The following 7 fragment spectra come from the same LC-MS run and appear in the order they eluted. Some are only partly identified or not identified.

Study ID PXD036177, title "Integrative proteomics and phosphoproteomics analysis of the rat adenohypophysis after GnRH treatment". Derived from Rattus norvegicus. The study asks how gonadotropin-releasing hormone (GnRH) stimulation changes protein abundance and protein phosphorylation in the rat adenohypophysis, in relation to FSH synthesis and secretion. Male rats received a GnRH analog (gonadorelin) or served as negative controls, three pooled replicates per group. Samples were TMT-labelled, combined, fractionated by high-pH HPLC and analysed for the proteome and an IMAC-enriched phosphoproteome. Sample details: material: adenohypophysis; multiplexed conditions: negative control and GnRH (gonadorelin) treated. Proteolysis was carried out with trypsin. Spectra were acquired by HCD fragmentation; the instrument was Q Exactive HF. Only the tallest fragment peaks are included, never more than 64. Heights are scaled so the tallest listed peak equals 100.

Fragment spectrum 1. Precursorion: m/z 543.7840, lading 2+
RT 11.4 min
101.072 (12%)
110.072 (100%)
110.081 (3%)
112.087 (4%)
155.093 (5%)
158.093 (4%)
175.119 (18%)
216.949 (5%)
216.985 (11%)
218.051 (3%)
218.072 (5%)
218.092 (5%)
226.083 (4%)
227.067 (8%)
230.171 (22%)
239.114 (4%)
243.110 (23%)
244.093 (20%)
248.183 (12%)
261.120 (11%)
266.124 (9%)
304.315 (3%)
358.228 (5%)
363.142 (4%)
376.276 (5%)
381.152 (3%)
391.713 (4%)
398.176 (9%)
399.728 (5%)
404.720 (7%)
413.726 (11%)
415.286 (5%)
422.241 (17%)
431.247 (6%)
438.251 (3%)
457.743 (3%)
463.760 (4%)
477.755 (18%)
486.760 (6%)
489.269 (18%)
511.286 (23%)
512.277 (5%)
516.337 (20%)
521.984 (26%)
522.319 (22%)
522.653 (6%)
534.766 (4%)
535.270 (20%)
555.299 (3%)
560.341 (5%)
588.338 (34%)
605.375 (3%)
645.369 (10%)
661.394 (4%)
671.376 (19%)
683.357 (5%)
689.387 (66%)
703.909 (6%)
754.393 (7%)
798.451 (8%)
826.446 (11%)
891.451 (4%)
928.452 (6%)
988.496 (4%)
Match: [+229.1629]-GAMVTHQN - 99%
Residues the ladder does not order: G1-A2
Interpreted peaks:
101.072 (12%) Imm-Q
110.072 (100%) Imm-H
110.081 (3%) none
112.087 (4%) none
155.093 (5%) none
158.093 (4%) none
175.119 (18%) none
216.949 (5%) none
216.985 (11%) none
218.051 (3%) none
218.072 (5%) none
218.092 (5%) none
226.083 (4%) none
227.067 (8%) none
230.171 (22%) cleaved tag
239.114 (4%) TH internal
243.110 (23%) y2-18
244.093 (20%) y2-17
248.183 (12%) none
261.120 (11%) y2
266.124 (9%) HQ internal
304.315 (3%) none
358.228 (5%) b2
363.142 (4%) none
376.276 (5%) none
381.152 (3%) y3-17
391.713 (4%) none
398.176 (9%) y3
399.728 (5%) none
404.720 (7%) b6-18^2
413.726 (11%) b6^2
415.286 (5%) none
422.241 (17%) none
431.247 (6%) none
438.251 (3%) none
457.743 (3%) none
463.760 (4%) none
477.755 (18%) b7^2
486.760 (6%) none
489.269 (18%) b3
511.286 (23%) none
512.277 (5%) none
516.337 (20%) none
521.984 (26%) none
522.319 (22%) none
522.653 (6%) none
534.766 (4%) none
535.270 (20%) parent-17^2
555.299 (3%) none
560.341 (5%) a4
588.338 (34%) b4
605.375 (3%) none
645.369 (10%) none
661.394 (4%) a5
671.376 (19%) b5-18
683.357 (5%) none
689.387 (66%) b5
703.909 (6%) none
754.393 (7%) none
798.451 (8%) a6
826.446 (11%) b6
891.451 (4%) none
928.452 (6%) none
988.496 (4%) none

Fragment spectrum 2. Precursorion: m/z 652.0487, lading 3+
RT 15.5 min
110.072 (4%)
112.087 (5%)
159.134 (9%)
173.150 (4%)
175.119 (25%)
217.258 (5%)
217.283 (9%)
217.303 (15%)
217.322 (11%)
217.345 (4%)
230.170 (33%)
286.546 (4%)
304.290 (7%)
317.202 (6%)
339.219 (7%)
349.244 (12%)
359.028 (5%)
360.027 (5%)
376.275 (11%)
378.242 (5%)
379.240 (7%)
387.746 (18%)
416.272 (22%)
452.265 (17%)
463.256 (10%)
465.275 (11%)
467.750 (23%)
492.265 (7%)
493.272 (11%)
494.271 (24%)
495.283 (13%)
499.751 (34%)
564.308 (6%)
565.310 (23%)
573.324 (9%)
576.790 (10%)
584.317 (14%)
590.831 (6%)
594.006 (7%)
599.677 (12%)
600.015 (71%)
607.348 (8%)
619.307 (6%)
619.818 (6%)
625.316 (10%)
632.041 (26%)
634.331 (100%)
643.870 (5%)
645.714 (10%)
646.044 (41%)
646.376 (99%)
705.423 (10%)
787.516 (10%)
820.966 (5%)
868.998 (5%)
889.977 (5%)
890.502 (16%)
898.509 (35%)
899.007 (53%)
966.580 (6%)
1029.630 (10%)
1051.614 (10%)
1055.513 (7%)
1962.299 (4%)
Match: unidentified

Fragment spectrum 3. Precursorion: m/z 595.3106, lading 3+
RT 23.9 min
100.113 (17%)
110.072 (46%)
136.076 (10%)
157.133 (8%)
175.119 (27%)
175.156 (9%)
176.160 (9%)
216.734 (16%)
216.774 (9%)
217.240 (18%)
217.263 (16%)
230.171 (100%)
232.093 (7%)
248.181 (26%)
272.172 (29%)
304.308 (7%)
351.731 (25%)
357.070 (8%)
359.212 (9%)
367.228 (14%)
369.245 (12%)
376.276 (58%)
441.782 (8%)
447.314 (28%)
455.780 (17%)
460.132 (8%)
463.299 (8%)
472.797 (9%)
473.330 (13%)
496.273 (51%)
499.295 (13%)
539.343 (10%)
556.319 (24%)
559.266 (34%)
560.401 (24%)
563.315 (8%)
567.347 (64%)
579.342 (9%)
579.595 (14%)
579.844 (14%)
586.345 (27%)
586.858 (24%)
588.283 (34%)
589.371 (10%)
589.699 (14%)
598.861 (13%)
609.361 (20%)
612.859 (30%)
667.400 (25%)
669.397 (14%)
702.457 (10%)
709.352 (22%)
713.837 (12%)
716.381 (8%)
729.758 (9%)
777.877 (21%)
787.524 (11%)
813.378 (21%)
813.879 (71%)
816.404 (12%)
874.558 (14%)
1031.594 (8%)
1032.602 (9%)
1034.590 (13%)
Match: [+229.1629]-HLEFSHDQYK[+229.1629] + a sodium ion in place of a proton (+21.982 Da) (site open) - 90%
Interpreted peaks:
100.113 (17%) none
110.072 (46%) Imm-H
136.076 (10%) Imm-Y
157.133 (8%) none
175.119 (27%) none
175.156 (9%) none
176.160 (9%) none
216.734 (16%) none
216.774 (9%) none
217.240 (18%) none
217.263 (16%) none
230.171 (100%) cleaved tag
232.093 (7%) none
248.181 (26%) none
272.172 (29%) none
304.308 (7%) none
351.731 (25%) none
357.070 (8%) none
359.212 (9%) none
367.228 (14%) b1
369.245 (12%) none
376.276 (58%) y1
441.782 (8%) none
447.314 (28%) none
455.780 (17%) none
460.132 (8%) none
463.299 (8%) none
472.797 (9%) none
473.330 (13%) none
496.273 (51%) none
499.295 (13%) none
539.343 (10%) y2
556.319 (24%) none
559.266 (34%) b7^2
560.401 (24%) none
563.315 (8%) none
567.347 (64%) none
579.342 (9%) none
579.595 (14%) none
579.844 (14%) none
586.345 (27%) none
586.858 (24%) none
588.283 (34%) y7^2
589.371 (10%) none
589.699 (14%) none
598.861 (13%) none
609.361 (20%) b3
612.859 (30%) none
667.400 (25%) y3
669.397 (14%) none
702.457 (10%) none
709.352 (22%) y9^2
713.837 (12%) none
716.381 (8%) none
729.758 (9%) none
777.877 (21%) none
787.524 (11%) none
813.378 (21%) none
813.879 (71%) none
816.404 (12%) none
874.558 (14%) none
1031.594 (8%) none
1032.602 (9%) none
1034.590 (13%) none

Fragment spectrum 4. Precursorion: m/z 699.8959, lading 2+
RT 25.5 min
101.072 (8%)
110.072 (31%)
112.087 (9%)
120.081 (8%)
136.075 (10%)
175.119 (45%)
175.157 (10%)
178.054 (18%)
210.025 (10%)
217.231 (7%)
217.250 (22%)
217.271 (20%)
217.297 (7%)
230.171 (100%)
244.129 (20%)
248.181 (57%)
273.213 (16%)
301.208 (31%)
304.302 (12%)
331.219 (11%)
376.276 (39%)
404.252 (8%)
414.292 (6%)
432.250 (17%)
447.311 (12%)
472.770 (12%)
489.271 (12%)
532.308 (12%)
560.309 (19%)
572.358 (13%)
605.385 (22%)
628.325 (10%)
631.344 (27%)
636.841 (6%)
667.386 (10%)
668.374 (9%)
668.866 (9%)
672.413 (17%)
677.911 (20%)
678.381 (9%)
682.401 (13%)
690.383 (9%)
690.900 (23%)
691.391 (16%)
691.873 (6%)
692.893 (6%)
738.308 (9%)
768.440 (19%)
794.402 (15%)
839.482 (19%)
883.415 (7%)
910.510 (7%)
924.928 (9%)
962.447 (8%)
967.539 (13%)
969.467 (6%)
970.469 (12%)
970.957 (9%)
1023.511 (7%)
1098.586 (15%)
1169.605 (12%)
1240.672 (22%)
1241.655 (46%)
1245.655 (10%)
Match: [+229.1629]-AMGAAYGTAK[+229.1629] - 99%
Residues the ladder does not order: G7-T8
Interpreted peaks:
101.072 (8%) none
110.072 (31%) none
112.087 (9%) none
120.081 (8%) none
136.075 (10%) Imm-Y
175.119 (45%) none
175.157 (10%) none
178.054 (18%) none
210.025 (10%) none
217.231 (7%) none
217.250 (22%) none
217.271 (20%) none
217.297 (7%) none
230.171 (100%) cleaved tag
244.129 (20%) none
248.181 (57%) none
273.213 (16%) a1
301.208 (31%) b1
304.302 (12%) none
331.219 (11%) none
376.276 (39%) y1
404.252 (8%) a2
414.292 (6%) none
432.250 (17%) b2
447.311 (12%) y2
472.770 (12%) none
489.271 (12%) b3
532.308 (12%) a4
560.309 (19%) b4
572.358 (13%) none
605.385 (22%) y4
628.325 (10%) none
631.344 (27%) b5
636.841 (6%) none
667.386 (10%) none
668.374 (9%) none
668.866 (9%) none
672.413 (17%) none
677.911 (20%) none
678.381 (9%) none
682.401 (13%) none
690.383 (9%) none
690.900 (23%) parent-18^2
691.391 (16%) parent-17^2
691.873 (6%) none
692.893 (6%) none
738.308 (9%) none
768.440 (19%) y5
794.402 (15%) b6
839.482 (19%) y6
883.415 (7%) none
910.510 (7%) y7
924.928 (9%) none
962.447 (8%) none
967.539 (13%) y8
969.467 (6%) none
970.469 (12%) none
970.957 (9%) none
1023.511 (7%) b9
1098.586 (15%) y9
1169.605 (12%) none
1240.672 (22%) none
1241.655 (46%) none
1245.655 (10%) none

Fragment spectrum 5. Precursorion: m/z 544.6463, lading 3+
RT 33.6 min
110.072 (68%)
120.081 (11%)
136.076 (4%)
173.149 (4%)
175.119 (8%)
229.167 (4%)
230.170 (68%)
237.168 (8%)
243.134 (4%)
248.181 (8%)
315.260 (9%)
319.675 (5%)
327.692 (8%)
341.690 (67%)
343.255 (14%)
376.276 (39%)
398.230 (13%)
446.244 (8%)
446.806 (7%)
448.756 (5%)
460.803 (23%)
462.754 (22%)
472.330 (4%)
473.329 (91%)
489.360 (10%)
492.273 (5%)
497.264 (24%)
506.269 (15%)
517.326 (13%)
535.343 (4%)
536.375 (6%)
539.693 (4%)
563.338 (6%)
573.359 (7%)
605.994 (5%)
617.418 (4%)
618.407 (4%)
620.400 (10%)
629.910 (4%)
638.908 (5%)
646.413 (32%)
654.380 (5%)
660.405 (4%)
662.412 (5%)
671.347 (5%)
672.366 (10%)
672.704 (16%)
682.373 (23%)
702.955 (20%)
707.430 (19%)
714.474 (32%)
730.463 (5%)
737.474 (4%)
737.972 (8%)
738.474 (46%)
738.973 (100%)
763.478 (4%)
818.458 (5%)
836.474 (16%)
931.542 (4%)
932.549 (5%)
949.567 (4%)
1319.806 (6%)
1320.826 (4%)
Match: [+229.1629]-ESVHLESFPK[+229.1629] isolated at M+1 - 99%
Residues the ladder does not order: E1-S2, V3-H4
Interpreted peaks:
110.072 (68%) Imm-H
120.081 (11%) Imm-F
136.076 (4%) none
173.149 (4%) none
175.119 (8%) none
229.167 (4%) none
230.170 (68%) cleaved tag
237.168 (8%) y2^2
243.134 (4%) LE internal
248.181 (8%) none
315.260 (9%) none
319.675 (5%) none
327.692 (8%) none
341.690 (67%) b4^2
343.255 (14%) none
376.276 (39%) y1
398.230 (13%) b5^2
446.244 (8%) b2
446.806 (7%) none
448.756 (5%) none
460.803 (23%) none
462.754 (22%) b6^2
472.330 (4%) none
473.329 (91%) y2
489.360 (10%) none
492.273 (5%) none
497.264 (24%) b7-18^2
506.269 (15%) b7^2
517.326 (13%) none
535.343 (4%) none
536.375 (6%) none
539.693 (4%) none
563.338 (6%) none
573.359 (7%) none
605.994 (5%) none
617.418 (4%) none
618.407 (4%) none
620.400 (10%) y3
629.910 (4%) none
638.908 (5%) none
646.413 (32%) none
654.380 (5%) a4
660.405 (4%) none
662.412 (5%) none
671.347 (5%) none
672.366 (10%) none
672.704 (16%) none
682.373 (23%) b4
702.955 (20%) none
707.430 (19%) y4
714.474 (32%) none
730.463 (5%) none
737.474 (4%) none
737.972 (8%) none
738.474 (46%) none
738.973 (100%) none
763.478 (4%) none
818.458 (5%) y5-18
836.474 (16%) y5
931.542 (4%) y6-18
932.549 (5%) y6-18 M+1
949.567 (4%) none
1319.806 (6%) none
1320.826 (4%) none

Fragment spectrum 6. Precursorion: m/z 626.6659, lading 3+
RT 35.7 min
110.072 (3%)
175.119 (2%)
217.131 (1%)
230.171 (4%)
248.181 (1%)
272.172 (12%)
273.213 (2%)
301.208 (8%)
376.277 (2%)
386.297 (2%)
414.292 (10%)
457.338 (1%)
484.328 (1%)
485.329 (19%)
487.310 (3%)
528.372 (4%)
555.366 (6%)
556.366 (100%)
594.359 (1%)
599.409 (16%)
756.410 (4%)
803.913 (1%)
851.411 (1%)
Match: [+229.1629]-ASVPGDPMLSGHLDPR - 75%; alternatively other - 25%
Interpreted peaks:
110.072 (3%) Imm-H
175.119 (2%) y1
217.131 (1%) none
230.171 (4%) cleaved tag
248.181 (1%) none
272.172 (12%) y2
273.213 (2%) a1
301.208 (8%) b1
376.277 (2%) none
386.297 (2%) none
414.292 (10%) none
457.338 (1%) none
484.328 (1%) none
485.329 (19%) none
487.310 (3%) b3
528.372 (4%) none
555.366 (6%) none
556.366 (100%) none
594.359 (1%) none
599.409 (16%) none
756.410 (4%) b6
803.913 (1%) b14^2
851.411 (1%) none

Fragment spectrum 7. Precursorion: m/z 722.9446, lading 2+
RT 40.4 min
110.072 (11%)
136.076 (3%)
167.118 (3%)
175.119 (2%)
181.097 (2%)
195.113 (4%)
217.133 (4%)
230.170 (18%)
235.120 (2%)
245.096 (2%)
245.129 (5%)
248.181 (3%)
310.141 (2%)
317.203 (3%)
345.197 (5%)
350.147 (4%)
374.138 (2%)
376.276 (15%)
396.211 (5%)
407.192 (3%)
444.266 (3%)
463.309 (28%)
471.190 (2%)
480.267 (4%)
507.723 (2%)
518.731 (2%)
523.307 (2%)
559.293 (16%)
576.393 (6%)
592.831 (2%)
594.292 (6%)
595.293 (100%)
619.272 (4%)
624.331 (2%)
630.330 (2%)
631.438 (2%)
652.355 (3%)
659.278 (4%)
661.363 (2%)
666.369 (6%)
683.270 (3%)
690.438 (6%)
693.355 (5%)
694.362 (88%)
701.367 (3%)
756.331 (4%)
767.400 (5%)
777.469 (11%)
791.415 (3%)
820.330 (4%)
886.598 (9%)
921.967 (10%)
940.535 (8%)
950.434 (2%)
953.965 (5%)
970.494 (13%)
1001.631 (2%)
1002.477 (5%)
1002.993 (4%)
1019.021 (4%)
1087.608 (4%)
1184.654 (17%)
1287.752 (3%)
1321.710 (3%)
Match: [+229.1629]-DVN[+0.9840]AAIAAIK[+229.1629] - 85%; alternatively other - 15%
Residues the ladder does not order: A7-I9
Interpreted peaks:
110.072 (11%) none
136.076 (3%) none
167.118 (3%) none
175.119 (2%) none
181.097 (2%) none
195.113 (4%) none
217.133 (4%) none
230.170 (18%) cleaved tag
235.120 (2%) none
245.096 (2%) none
245.129 (5%) none
248.181 (3%) none
310.141 (2%) none
317.203 (3%) a1
345.197 (5%) b1
350.147 (4%) none
374.138 (2%) none
376.276 (15%) y1
396.211 (5%) none
407.192 (3%) none
444.266 (3%) b2
463.309 (28%) none
471.190 (2%) none
480.267 (4%) none
507.723 (2%) none
518.731 (2%) none
523.307 (2%) none
559.293 (16%) b3
576.393 (6%) none
592.831 (2%) none
594.292 (6%) none
595.293 (100%) none
619.272 (4%) none
624.331 (2%) none
630.330 (2%) b4
631.438 (2%) y4
652.355 (3%) none
659.278 (4%) none
661.363 (2%) none
666.369 (6%) none
683.270 (3%) none
690.438 (6%) none
693.355 (5%) none
694.362 (88%) none
701.367 (3%) b5
756.331 (4%) none
767.400 (5%) none
777.469 (11%) none
791.415 (3%) none
820.330 (4%) none
886.598 (9%) y7
921.967 (10%) none
940.535 (8%) none
950.434 (2%) none
953.965 (5%) none
970.494 (13%) none
1001.631 (2%) none
1002.477 (5%) none
1002.993 (4%) none
1019.021 (4%) none
1087.608 (4%) none
1184.654 (17%) none
1287.752 (3%) none
1321.710 (3%) none